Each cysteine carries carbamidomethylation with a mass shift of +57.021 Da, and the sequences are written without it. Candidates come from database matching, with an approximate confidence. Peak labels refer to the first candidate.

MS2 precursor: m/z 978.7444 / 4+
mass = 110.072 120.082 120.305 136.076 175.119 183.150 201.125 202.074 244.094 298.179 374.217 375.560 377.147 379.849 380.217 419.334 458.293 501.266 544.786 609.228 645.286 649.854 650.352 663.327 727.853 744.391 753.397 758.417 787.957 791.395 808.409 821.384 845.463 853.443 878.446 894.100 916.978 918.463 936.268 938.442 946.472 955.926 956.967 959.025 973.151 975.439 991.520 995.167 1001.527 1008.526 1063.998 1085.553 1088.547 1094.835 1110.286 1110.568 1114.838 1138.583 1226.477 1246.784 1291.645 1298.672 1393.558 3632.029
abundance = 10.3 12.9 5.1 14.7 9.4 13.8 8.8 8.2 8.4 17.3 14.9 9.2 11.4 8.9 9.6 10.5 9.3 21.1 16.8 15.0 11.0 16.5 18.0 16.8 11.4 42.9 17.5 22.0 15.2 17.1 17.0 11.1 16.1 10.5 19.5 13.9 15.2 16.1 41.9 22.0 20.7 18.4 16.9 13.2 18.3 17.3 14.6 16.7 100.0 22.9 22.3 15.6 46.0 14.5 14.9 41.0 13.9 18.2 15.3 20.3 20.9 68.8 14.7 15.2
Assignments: 110.072 [Imm-H], 120.082 [Imm-F], 175.119 [y1], 201.125 [int VT], 298.179 [int PLS], 374.217 [y3], 377.147 [int GFGD], 501.266 [y9++], 544.786 [y10++], 649.854 [y12++], 650.352 [y12++ M+1], 663.327 [y6], 744.391 [b13-H2O++], 753.397 [b13++], 791.395 [y7], 808.409 [b7], 918.463 [b16++], 1001.527 [y9], 1088.547 [y10], 1110.568 [b20-H2O++], 1298.672 [y12]
Interpretation: QTIAHQ(deam)QQQLTNLQMAAVTMGFGDPLSPLQSMAAQR
Confidence: 0.25
Also possible: QTIAHQQ(deam)QQLTNLQMAAVTMGFGDPLSPLQSMAAQR 0.25; Q(deam)TIAHQQQQLTNLQMAAVTMGFGDPLSPLQSMAAQR 0.15; QTIAHQQQQLTN(deam)LQMAAVTMGFGDPLSPLQSMAAQR 0.05; another sequence or form 0.30
Positional isomers that this scan does not fully resolve.
Observed mass: 3910.948 Da

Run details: The specimen is from Homo sapiens. The digestion used trypsin. Method used for fragmentation: HCD.